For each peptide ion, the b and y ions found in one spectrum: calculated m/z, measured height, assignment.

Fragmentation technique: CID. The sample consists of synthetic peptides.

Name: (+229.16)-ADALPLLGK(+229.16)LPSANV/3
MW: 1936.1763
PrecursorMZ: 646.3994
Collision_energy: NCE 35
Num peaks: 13
487.251 24 y5
507.811 2 y8 2+
564.353 5 y9 2+
600.335 10 y6
669.431 24 b9 2+
725.974 100 b10 2+
810.492 4 b6
818.016 1 b12 2+
818.995 2 y14 2+
853.534 10 b13 2+
910.556 3 b14 2+
923.576 1 b7
1014.615 3 y8

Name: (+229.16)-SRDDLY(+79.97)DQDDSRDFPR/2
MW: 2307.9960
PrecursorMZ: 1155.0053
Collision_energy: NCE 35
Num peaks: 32
419.240 59 y3
473.303 9 b2
534.267 13 y4
588.330 65 b3
690.368 3 y5
703.357 51 b4
747.288 1 y11 2+
777.400 100 y6
810.325 2 b11 2+
816.441 3 b5
861.344 3 y13 2+
888.375 2 b12 2+
892.427 71 y7
918.857 2 y14 2+
945.889 2 b13 2+
996.908 4 y15 2+
1007.454 10 y8
1019.423 16 b14 2+
1059.471 15 b6
1067.949 17 b15 2+
1135.513 36 y9
1174.498 67 b7
1250.540 4 y10
1302.557 8 b8
1417.583 64 b9
1493.569 2 y11
1532.610 62 b10
1606.653 32 y12
1721.680 37 y13
1775.744 11 b12
1836.707 3 y14
1890.770 34 b13

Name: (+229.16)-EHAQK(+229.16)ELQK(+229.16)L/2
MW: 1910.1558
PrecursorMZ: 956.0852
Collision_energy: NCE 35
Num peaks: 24
359.213 14 b1
489.360 19 y2
496.272 17 b2
567.309 14 b3
591.338 5 b6 2+
608.905 2 y6 2+
617.418 19 y3
647.880 3 b7 2+
672.934 7 y7 2+
695.367 15 b4
708.453 23 y8 2+
711.909 18 b8 2+
730.502 37 y4
776.982 86 y9 2+
859.545 30 y5
890.538 100 b9 2+
1052.625 20 b5
1181.668 39 b6
1216.803 22 y6
1294.752 19 b7
1344.861 15 y7
1415.899 22 y8
1422.811 28 b8
1552.958 16 y9

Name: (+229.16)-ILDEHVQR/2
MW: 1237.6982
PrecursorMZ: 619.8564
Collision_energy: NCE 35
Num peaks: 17
175.119 1 y1
303.178 2 y2
343.254 12 b1
402.246 2 y3
419.237 11 b5 2+
456.338 8 b2
468.771 7 b6 2+
532.801 7 b7 2+
539.305 31 y4
571.365 100 b3
668.347 75 y5
700.408 24 b4
783.374 9 y6
837.467 9 b5
896.458 19 y7
936.535 9 b6
1064.594 10 b7

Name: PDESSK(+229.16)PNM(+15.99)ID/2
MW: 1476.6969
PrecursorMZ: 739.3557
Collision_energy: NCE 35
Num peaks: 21
342.130 5 b3
394.164 3 y3
429.162 4 b4
481.763 3 y6 2+
508.207 2 y4
516.194 3 b5
525.279 4 y7 2+
542.777 6 b8 2+
568.795 5 y8 2+
605.260 56 y5
616.295 32 b9 2+
633.316 8 y9 2+
672.837 100 b10 2+
690.829 12 y10 2+
873.452 91 b6
962.518 6 y6
970.504 1 b7
1049.550 5 y7
1084.547 6 b8
1136.582 4 y8
1231.583 1 b9

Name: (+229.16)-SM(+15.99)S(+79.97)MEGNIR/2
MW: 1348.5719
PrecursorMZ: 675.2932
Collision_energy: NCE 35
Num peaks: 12
230.137 1 y4 2+
288.203 100 y2
317.202 1 b1
459.267 15 y4
464.238 2 b2
517.196 2 y8 2+
588.310 4 y5
631.236 2 b3
719.350 12 y6
891.319 7 b5
1062.383 2 b7
1175.468 2 b8

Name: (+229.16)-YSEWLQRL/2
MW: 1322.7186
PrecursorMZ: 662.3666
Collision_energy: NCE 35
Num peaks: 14
288.203 4 y2
393.234 24 b1
416.262 10 y3
466.253 2 y7 2+
480.266 15 b2
529.346 11 y4
596.819 76 b7 2+
609.308 100 b3
715.425 83 y5
795.387 77 b4
844.468 11 y6
908.472 71 b5
931.500 48 y7
1036.530 38 b6

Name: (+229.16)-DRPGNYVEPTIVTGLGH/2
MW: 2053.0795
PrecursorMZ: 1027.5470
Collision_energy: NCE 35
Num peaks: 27
345.197 21 b1
484.251 14 y5
580.799 7 b8 2+
583.320 7 y6
643.343 7 y12 2+
679.849 14 b10 2+
736.391 29 b11 2+
769.415 14 b5
785.925 43 b12 2+
797.452 14 y8
836.449 36 b13 2+
855.452 64 y16 2+
864.960 57 b14 2+
894.504 43 y9
921.502 79 b15 2+
932.479 14 b6
950.012 100 b16 2+
1160.590 64 b8
1285.679 7 y12
1471.774 21 b11
1553.796 14 y15
1570.843 21 b12
1671.890 14 b13
1709.897 7 y16
1728.912 7 b14
1841.996 21 b15
1899.017 21 b16

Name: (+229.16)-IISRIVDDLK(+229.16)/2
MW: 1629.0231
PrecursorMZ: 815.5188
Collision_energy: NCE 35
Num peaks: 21
343.254 12 b1
376.276 20 y1
456.338 3 b2
489.360 80 y2
513.829 3 b7 2+
543.370 2 b3
544.337 2 y7 2+
571.343 11 b8 2+
587.853 3 y8 2+
604.387 83 y3
627.885 1 b9 2+
644.395 1 y9 2+
699.471 5 b4
719.414 5 y4
911.624 5 b6
931.566 4 y6
1026.651 100 b7
1141.678 72 b8
1174.699 2 y8
1254.762 8 b9
1287.783 4 y9

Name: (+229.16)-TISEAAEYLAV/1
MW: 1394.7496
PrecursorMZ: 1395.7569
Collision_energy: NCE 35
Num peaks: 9
444.302 3 b2
531.334 4 b3
660.377 18 b4
731.414 24 b5
802.451 28 b6
931.493 77 b7
1094.557 100 b8
1207.641 99 b9
1278.678 76 b10

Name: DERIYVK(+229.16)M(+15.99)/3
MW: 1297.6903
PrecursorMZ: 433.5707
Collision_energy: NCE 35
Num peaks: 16
166.053 17 y1
245.077 3 b2
262.159 11 y2 2+
311.693 13 y3 2+
339.166 8 b5 2+
388.701 15 b6 2+
393.225 10 y4 2+
401.178 8 b3
449.767 1 y5 2+
514.262 7 b4
523.311 37 y2
527.818 17 y6 2+
567.329 100 b7 2+
622.380 7 y3
677.325 19 b5
776.394 5 b6

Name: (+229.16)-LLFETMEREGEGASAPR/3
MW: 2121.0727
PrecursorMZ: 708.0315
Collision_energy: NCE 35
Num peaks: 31
251.143 2 y5 2+
272.172 5 y2
343.254 21 b1
344.175 3 y7 2+
430.241 7 y4
456.338 19 b2
501.278 4 y5
515.257 28 y10 2+
558.299 41 y6
579.779 1 y11 2+
603.407 20 b3
625.344 10 b8 2+
645.299 6 y12 2+
687.342 22 y7
689.866 12 b9 2+
695.823 25 y13 2+
718.376 6 b10 2+
732.449 39 b4
744.363 29 y8
760.344 10 y14 2+
782.898 44 b11 2+
811.408 12 b12 2+
833.497 34 b5
846.927 20 b13 2+
873.406 25 y9
890.420 100 y16 2+
925.961 44 b15 2+
964.538 10 b6
974.488 24 b16 2+
1029.507 1 y10
1093.580 15 b7

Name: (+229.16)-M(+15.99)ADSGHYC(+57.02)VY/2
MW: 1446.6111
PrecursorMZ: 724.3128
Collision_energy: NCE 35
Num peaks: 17
377.206 2 b1
422.695 21 b6 2+
441.180 6 y3
500.695 1 y8 2+
504.226 22 b7 2+
563.270 15 b3
584.242 95 b8 2+
604.244 4 y4
633.776 100 b9 2+
650.302 2 b4
707.323 8 b5
741.302 4 y5
798.324 1 y6
844.382 21 b6
885.356 11 y7
1007.445 21 b7
1071.420 1 y9